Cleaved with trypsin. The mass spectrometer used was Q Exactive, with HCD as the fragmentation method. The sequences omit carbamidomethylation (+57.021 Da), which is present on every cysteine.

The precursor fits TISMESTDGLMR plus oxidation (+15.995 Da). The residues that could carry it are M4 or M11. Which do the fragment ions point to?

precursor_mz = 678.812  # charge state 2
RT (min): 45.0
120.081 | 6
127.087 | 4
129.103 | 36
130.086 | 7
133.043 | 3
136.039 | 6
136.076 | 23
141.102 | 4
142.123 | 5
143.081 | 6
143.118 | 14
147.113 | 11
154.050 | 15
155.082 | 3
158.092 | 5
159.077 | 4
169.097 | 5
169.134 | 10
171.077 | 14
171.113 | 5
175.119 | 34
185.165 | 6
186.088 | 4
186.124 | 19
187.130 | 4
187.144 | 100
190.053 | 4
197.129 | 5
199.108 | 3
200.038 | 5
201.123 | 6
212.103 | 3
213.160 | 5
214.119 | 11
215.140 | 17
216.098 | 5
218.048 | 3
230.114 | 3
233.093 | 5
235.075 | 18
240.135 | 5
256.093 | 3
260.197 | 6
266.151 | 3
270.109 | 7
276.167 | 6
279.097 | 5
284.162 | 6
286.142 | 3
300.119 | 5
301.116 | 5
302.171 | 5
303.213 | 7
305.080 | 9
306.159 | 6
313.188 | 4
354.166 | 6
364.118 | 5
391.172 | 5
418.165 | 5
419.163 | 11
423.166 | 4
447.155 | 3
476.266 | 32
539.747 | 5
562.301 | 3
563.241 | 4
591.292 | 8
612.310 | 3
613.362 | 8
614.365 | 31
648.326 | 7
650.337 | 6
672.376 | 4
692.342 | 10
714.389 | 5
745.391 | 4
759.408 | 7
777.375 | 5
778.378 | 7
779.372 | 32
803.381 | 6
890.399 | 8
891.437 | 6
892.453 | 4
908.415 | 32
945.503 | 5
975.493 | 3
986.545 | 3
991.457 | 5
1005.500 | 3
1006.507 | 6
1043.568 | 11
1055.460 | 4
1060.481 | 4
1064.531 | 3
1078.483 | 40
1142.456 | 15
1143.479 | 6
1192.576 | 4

A modification at M4 accounts for y4 at 476.266, y7 at 779.372 and y8 at 908.415, whereas one at M11 does not. The modification is on M4: TISM[+15.9949]ESTDGLMR.

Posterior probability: 99%
Fragment assignments: 175.119 (y1) | 306.159 (y2) | 476.266 (y4) | 591.292 (y5) | 692.342 (y6) | 779.372 (y7) | 908.415 (y8) | 1055.460 (y9) | 215.140 (b2) | 302.171 (b3) | 158.092 (y1-NH3) | 890.399 (y8-H2O) | 991.457 (y9-CH4SO) | 1078.483 (y10-CH4SO) | 197.129 (b2-H2O) | 284.162 (b3-H2O) | 187.144 (a2) | 286.142 (int DGL) | 364.118 (int SM[+15.9949]E)